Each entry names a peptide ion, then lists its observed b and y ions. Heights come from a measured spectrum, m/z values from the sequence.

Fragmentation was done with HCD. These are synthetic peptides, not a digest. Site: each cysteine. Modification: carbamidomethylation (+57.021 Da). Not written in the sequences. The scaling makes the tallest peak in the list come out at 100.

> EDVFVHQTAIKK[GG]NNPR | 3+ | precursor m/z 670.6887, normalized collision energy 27
175.119   2 = y1
245.077   26 = b2
272.172   5 = y2
344.145   21 = b3
371.701   2 = y5^2+
386.215   2 = y3
435.749   13 = y6^2+
491.214   11 = b4
492.291   7 = y7^2+
500.258   11 = y4
527.809   4 = y8^2+
578.333   7 = y9^2+
590.282   5 = b5
642.363   22 = y10^2+
710.892   100 = y11^2+
727.341   4 = b6
742.395   20 = y5
755.904   3 = b12^2+
760.426   54 = y12^2+
812.926   1 = b13^2+
833.960   70 = y13^2+
855.400   2 = b7
869.947   2 = b14^2+
870.490   13 = y6
883.495   21 = y14^2+
941.008   7 = y15^2+
956.447   1 = b8
983.574   5 = y7
1027.484   5 = b9
1054.612   3 = y8
1140.568   5 = b10
1155.659   5 = y9
1283.718   3 = y10

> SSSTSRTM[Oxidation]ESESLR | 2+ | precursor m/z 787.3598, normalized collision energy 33
175.071   16 = b2
175.119   100 = y1
288.203   8 = y2
375.235   88 = y3
504.278   8 = y4
591.310   71 = y5
606.284   29 = b6
707.332   6 = b7
720.352   24 = y6
867.388   12 = y7
968.435   20 = y8
983.410   27 = b9
1070.442   8 = b10
1199.484   25 = b11
1286.516   14 = b12
1399.601   12 = b13

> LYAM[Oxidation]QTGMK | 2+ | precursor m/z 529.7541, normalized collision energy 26
147.113   5 = y1
277.155   28 = b2
278.153   4 = y2
335.175   4 = y3
348.192   4 = b3
356.162   1 = y6^2+
391.680   9 = y7^2+
436.222   4 = y4
473.212   20 = y8^2+
495.227   1 = b4
564.281   8 = y5
711.316   16 = y6
782.354   100 = y7
945.417   20 = y8

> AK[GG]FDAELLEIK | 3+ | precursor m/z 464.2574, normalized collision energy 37
147.113   64 = y1
251.665   3 = y4^2+
260.197   100 = y2
308.207   3 = y5^2+
314.182   23 = b2
389.239   31 = y3
461.251   15 = b3
502.324   81 = y4
576.278   24 = b4
615.408   50 = y5
647.315   25 = b5
744.450   12 = y6
776.357   18 = b6
815.487   7 = y7
889.441   4 = b7
1077.583   3 = y9

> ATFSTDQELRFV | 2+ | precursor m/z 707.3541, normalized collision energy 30
118.086   13 = y1
173.092   35 = b2
265.155   19 = y2
320.160   5 = b3
396.224   5 = y6^2+
407.193   8 = b4
421.256   42 = y3
504.261   4 = y8^2+
534.340   38 = y4
547.777   5 = y9^2+
575.280   5 = b10^2+
621.312   7 = y10^2+
623.267   4 = b6
663.382   29 = y5
791.441   46 = y6
906.468   58 = y7
1007.516   65 = y8
1094.548   100 = y9
1149.553   11 = b10
1241.616   35 = y10

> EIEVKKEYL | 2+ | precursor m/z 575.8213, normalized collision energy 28
132.102   54 = y1
243.134   100 = b2
295.165   67 = y2
372.177   49 = b3
390.237   14 = y6^2+
454.758   19 = y7^2+
471.245   9 = b4
510.274   23 = b8^2+
552.303   60 = y4
680.398   74 = y5
779.466   50 = y6
856.477   16 = b7
908.509   56 = y7

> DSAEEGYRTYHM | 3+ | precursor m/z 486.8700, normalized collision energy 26
150.058   4 = y1
203.066   18 = b2
287.117   5 = y2
464.211   14 = y7^2+
528.732   28 = y8^2+
593.253   57 = y9^2+
628.772   100 = y10^2+
672.288   10 = y11^2+
927.414   1 = y7
1056.457   1 = y8

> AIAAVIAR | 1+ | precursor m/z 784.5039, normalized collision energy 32
175.119   67 = y1
185.128   11 = b2
246.156   7 = y2
256.166   37 = b3
327.203   100 = b4
359.240   6 = y3
426.271   90 = b5
529.346   9 = y5
539.355   20 = b6

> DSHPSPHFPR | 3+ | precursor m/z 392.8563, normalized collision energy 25
175.119   8 = y1
203.066   3 = b2
262.609   1 = b5^2+
272.172   29 = y2
278.653   11 = y4^2+
327.180   65 = y5^2+
340.125   20 = b3
370.696   12 = y6^2+
379.664   15 = b7^2+
419.222   100 = y7^2+
453.199   3 = b8^2+
487.751   14 = y8^2+
524.210   8 = b5
556.299   15 = y4
621.263   3 = b6
653.352   27 = y5
740.384   8 = y6
758.322   5 = b7
837.437   5 = y7

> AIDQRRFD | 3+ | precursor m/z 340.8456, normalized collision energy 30
134.045   3 = y1
185.128   3 = b2
281.113   2 = y2
297.161   2 = y4^2+
361.191   100 = y5^2+
418.704   50 = y6^2+
437.214   4 = y3
475.246   28 = y7^2+

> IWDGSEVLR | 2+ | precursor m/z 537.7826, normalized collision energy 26
175.119   3 = y1
288.203   1 = y2
300.171   26 = b2
387.271   2 = y3
415.198   5 = b3
481.241   10 = y8^2+
516.314   2 = y4
603.346   3 = y5
660.367   21 = y6
775.394   100 = y7
961.474   24 = y8

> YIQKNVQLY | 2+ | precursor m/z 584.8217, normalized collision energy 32
182.081   100 = y1
277.155   41 = b2
295.165   55 = y2
373.713   10 = b6^2+
405.213   43 = b3
423.224   6 = y3
437.743   8 = b7^2+
533.308   10 = b4
647.351   39 = b5
746.420   61 = b6
764.430   24 = y6
874.478   92 = b7
892.489   41 = y7
1005.573   8 = y8

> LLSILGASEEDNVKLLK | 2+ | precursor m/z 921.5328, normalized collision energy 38
147.113   17 = y1
227.175   95 = b2
260.197   17 = y2
314.207   100 = b3
373.281   18 = y3
427.292   17 = b4
501.376   40 = y4
587.819   3 = y10^2+
600.444   9 = y5
651.849   5 = y12^2+
708.391   2 = y13^2+
714.487   17 = y6
829.514   9 = y7
958.557   11 = y8
1087.599   9 = y9
1128.578   5 = b11
1174.631   22 = y10
1245.668   8 = y11
1302.690   43 = y12
1415.774   17 = y13

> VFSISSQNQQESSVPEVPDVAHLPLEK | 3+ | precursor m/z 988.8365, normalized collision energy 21
147.113   1 = y1
247.144   9 = b2
334.176   7 = b3
447.260   4 = b4
453.774   1 = y8^2+
486.292   6 = y4
534.292   3 = b5
559.814   38 = y10^2+
609.348   9 = y11^2+
673.869   1 = y12^2+
722.396   100 = y13^2+
736.435   1 = y6
749.383   2 = b7
771.930   5 = y14^2+
807.472   2 = y7
815.446   2 = y15^2+
858.962   5 = y16^2+
863.426   1 = b8
923.483   4 = y17^2+
987.513   5 = y18^2+
991.484   3 = b9
1051.542   3 = y19^2+
1108.563   12 = y20^2+
1118.620   20 = y10
1172.593   5 = y21^2+
1216.109   13 = y22^2+
1248.585   3 = b11
1259.625   27 = y23^2+
1316.167   5 = y24^2+
1335.618   1 = b12
1359.683   18 = y25^2+
1422.650   2 = b13
1443.784   19 = y13
1521.718   13 = b14
1747.813   1 = b16
1846.882   3 = b17